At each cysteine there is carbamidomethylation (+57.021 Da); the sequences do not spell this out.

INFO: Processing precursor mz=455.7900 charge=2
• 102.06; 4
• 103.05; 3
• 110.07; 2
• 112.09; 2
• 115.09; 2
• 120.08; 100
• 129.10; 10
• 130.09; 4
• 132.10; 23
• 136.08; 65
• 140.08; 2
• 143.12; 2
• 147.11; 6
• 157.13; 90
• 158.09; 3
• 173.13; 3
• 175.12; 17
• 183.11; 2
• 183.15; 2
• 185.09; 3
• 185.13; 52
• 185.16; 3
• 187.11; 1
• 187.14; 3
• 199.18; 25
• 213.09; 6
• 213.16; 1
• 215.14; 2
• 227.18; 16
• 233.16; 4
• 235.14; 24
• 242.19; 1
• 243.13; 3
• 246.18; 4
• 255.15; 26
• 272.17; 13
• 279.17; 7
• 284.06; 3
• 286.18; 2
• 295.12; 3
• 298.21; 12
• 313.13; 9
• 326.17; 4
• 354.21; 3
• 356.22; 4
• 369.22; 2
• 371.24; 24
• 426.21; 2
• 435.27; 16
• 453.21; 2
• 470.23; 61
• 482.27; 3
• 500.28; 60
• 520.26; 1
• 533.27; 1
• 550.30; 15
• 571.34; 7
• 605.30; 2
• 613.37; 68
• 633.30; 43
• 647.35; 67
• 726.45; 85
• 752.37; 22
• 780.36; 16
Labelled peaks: 102.06 = immonium E, 112.09 = immonium R-NH3, 157.13 = a2, 158.09 = y1-NH3, 175.12 = y1, 185.13 = b2, 199.18 = int. IL-CO, 215.14 = int. LE-CO, 227.18 = int. IL, 243.13 = int. LE, 255.15 = y2-NH3, 272.17 = y2, 298.21 = b3, 326.17 = int. EVP, 354.21 = y3-NH3, 356.22 = int. LLE, 371.24 = y3, 482.27 = y4-H2O, 500.28 = y4, 613.37 = y5, 726.45 = y6
Peptide: AILLEVPR
ID confidence: confident
Matched intensity: 48%; Cleavages seen: 6 of 7; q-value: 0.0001; From protein: Long-chain-fatty-acid--CoA ligase 3b isoform X1 (acsl3b, A0AC58GXG5); Organism: Danio rerio; Stretches of unproven order: A1-I2

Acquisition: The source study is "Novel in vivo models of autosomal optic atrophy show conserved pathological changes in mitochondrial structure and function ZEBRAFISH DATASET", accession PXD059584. Derived from Danio rerio. Peptides were generated by digestion with trypsin. Note that the instrument was Q Exactive. Where isotope peaks gave a fragment's charge, it was converted to its singly charged m/z.